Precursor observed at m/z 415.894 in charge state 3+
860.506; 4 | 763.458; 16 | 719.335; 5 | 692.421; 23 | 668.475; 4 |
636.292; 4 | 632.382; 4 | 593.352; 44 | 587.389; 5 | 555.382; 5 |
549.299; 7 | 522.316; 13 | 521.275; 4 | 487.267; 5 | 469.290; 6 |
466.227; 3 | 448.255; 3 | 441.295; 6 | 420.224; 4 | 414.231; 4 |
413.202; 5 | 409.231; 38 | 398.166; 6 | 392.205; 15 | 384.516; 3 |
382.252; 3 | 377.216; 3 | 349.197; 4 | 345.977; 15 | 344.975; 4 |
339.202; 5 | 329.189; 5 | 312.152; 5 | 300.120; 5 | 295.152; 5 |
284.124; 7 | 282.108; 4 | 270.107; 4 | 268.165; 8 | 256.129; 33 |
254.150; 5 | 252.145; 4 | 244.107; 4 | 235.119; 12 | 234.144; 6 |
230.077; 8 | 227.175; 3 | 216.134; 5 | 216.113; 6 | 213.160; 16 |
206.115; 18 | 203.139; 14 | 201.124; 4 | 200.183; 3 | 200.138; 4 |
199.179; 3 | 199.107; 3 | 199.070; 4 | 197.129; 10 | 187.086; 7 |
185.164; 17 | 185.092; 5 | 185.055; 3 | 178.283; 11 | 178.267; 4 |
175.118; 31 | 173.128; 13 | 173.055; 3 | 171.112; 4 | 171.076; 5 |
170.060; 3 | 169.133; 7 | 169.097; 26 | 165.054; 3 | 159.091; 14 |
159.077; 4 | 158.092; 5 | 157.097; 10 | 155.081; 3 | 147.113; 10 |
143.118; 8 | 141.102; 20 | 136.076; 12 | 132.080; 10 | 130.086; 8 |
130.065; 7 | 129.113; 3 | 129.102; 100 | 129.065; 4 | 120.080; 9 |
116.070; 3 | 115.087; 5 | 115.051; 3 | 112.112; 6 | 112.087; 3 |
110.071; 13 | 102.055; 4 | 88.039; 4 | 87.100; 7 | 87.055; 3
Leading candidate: GVGGDPAVALPHR
Probability: 99%
Mods: none | Calculated mass: 1244.6626 Da | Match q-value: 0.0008 | Protein: Protein ERGIC-53 (LMAN1, P49257) | Species: Homo sapiens
Fragment ions:
- 88.04: D immonium
- 110.07: H immonium
- 112.09: R-NH3 immonium
- 129.10: a2
- 129.11: R immonium
- 157.10: b2
- 158.09: y1-NH3
- 175.12: y1
- 230.08: internal GGD
- 268.17: internal PAV
- 270.11: internal GDP
- 284.12: internal DPA
- 295.15: y2-NH3
- 339.20: internal PAVA
- 392.21: y3-NH3
- 409.23: y3
- 522.32: y4
- 593.35: y5
- 692.42: y6
- 763.46: y7
- 860.51: y8

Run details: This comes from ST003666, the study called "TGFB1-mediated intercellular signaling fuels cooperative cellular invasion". The material is from Homo sapiens. Sample details: material: conditioned medium; strain: leader subpopulation. Peptides were produced with trypsin as the protease. MS/MS on Thermo Orbitrap Fusion Lumos Tribrid, fragmentation by HCD.